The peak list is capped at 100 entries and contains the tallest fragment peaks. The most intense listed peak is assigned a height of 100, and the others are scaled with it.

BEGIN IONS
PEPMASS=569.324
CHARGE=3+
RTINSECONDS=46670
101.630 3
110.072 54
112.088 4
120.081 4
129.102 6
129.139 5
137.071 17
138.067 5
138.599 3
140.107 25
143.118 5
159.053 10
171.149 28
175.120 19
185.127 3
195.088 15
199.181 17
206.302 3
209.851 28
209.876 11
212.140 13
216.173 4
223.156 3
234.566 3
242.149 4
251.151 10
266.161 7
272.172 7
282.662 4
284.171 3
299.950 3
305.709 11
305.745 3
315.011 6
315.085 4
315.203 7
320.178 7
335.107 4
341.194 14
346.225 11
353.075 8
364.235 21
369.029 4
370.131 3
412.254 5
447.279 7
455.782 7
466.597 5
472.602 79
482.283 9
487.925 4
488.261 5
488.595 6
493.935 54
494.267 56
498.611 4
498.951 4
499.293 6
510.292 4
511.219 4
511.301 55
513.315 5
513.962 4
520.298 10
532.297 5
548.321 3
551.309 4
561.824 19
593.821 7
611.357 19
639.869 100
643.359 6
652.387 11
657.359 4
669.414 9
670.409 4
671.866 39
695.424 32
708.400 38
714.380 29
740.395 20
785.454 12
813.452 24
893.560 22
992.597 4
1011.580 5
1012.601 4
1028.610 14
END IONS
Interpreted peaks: 110.072 imm(H); 112.088 imm(R-NH3); 175.120 y1; 199.181 a2; 242.149 internal-GIA; 272.172 y2; 346.225 b3-H2O; 364.235 b3; 412.254 internal-QLGI; 455.782 y8²⁺; 482.283 y4-NH3; 493.935 y13³⁺; 494.267 y13³⁺ 13C; 511.301 y9-H2O²⁺; 520.298 y9²⁺; 561.824 y10-CH4SO²⁺; 593.821 y10²⁺; 611.357 y11-CH4SO²⁺; 639.869 y12-CH4SO²⁺; 643.359 y11²⁺; 652.387 y6-NH3; 669.414 y6; 671.866 y12²⁺; 708.400 y13-CH4SO²⁺; 740.395 y13²⁺
Top hit: LLHGVM(+15.99)EQLGIARPR (prob. 99%)
Chemical formula: C74H128N24O20S; Matched intensity: 50%; Cleavages seen: 9 of 14; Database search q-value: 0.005; Taxon: Homo sapiens

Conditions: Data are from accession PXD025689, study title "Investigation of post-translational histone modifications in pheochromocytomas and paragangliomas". Species of origin: Homo sapiens. Experimental condition: extract: histone enrichment, propionylation and phenyl isocyanate derivatisation. enzyme=trypsin. These spectra were measured on Q Exactive HF.